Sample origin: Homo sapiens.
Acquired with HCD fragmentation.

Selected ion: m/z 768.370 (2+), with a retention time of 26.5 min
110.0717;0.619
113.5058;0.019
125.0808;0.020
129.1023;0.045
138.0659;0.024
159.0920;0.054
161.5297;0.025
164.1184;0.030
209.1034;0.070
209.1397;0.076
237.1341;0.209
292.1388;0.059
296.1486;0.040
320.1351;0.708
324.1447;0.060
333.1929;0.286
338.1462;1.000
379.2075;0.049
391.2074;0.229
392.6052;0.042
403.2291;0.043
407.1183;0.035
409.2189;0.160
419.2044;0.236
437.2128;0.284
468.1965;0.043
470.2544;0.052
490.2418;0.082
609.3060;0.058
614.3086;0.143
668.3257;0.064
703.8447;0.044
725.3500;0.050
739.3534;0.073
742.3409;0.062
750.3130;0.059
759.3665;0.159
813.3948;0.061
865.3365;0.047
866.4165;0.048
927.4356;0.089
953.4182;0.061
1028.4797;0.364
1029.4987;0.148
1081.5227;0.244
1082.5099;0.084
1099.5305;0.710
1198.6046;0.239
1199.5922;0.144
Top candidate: EAHVATNAQGSHWK, probability 99%
PTMs: none
Monoisotopic mass: 1534.7277 Da
Backbone bonds with an ion: 11 of 13
Source protein: Thyroid hormone receptor beta (THRB, P10828)
Position in protein: 227-240
Taxon: Homo sapiens
Neutral mass: 1534.725 Da
Peaks accounted for: 338.15: b3; 1099.53: y10; 320.14: b3-H2O; 110.07: imm. H; 1028.48: y9; 333.19: y2; 437.21: b4; 1081.52: y10-H2O; 1198.60: y11; 419.20: b4-H2O; 237.13: int. HV; 409.22: a4; 759.37: precursor-H2O^2; 614.31: y5; 927.44: y8; 1082.51: y10-NH3; 490.24: b10^2; 209.14: int. HV-CO; 209.10: int. AH; 668.33: y12^2; 813.39: y7; 324.14: int. HW; 609.31: b6; 159.09: imm. W; 470.25: y3; 725.35: y6-NH3; 379.21: int. AHVA; 129.10: y1-H2O; 703.84: y13^2; 468.20: int. GSHW; 296.15: int. HW-CO